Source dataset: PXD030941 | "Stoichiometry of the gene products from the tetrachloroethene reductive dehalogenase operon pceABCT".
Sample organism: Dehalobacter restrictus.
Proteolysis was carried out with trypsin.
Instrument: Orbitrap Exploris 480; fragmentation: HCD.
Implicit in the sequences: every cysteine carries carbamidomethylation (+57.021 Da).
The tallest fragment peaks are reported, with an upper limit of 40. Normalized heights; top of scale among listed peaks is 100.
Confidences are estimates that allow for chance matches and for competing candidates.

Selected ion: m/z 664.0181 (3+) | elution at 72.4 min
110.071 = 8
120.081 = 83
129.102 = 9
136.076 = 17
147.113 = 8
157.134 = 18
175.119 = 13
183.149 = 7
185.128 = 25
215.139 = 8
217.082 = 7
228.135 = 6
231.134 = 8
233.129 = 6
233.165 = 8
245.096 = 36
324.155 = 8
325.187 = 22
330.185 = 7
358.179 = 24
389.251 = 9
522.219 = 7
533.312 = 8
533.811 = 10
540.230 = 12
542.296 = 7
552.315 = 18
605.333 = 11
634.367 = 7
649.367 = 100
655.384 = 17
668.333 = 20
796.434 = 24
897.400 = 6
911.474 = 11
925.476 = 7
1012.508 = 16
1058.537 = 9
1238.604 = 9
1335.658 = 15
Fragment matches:
m/z 175.119: y1+ +R
m/z 389.251: y3+ +TL
m/z 552.315: y4+ +Y
m/z 649.367: y5+ +P
m/z 325.187: y5++
m/z 796.434: y6+ +F
m/z 925.476: y7+ +E
m/z 1012.508: y8+ +S
m/z 1238.604: y10+ +PE
m/z 1335.658: y11+ +P
m/z 668.333: y11++
m/z 185.128: b2+ +AL
m/z 542.296: b5+ +LPM[Oxidation]
m/z 655.384: b6+ +I
m/z 157.134: a2+
m/z 215.139: internal TL
m/z 217.082: internal ES
m/z 245.096: internal PM[Oxidation]
m/z 324.155: internal PPE
m/z 358.179: internal LPM[Oxidation]
m/z 540.230: internal PPESE
m/z 120.081: imm(F)
m/z 136.076: imm(Y)
Putative peptide: ALLPM[Oxidation]IPPESEFPYTLR
Posterior probability: 99%
Molecular formula: C93H144N20O26S
Mass error: +2.2 ppm
Explained intensity: 79%
Bond coverage: 11 of 16
Source protein: Polyribonucleotide nucleotidyltransferase (pnp, A0A857DHG3)
Location: 415-431
Observed mass: 1989.032 Da
Order not fixed by the main ion series: A1-L2, L3-M5, P8-E9, T15-L16